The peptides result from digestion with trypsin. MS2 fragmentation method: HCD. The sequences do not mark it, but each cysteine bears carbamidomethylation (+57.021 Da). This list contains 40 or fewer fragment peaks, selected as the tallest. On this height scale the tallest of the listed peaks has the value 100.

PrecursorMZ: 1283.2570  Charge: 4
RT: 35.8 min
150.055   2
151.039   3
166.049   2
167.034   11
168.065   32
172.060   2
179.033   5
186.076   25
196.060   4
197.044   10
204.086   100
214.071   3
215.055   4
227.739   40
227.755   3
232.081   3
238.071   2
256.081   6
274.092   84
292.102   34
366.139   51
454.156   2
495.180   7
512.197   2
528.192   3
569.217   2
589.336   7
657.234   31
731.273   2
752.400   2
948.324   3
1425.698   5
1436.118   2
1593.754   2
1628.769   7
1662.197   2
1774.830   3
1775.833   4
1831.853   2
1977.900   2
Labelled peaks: -
Proposed peptide: not identified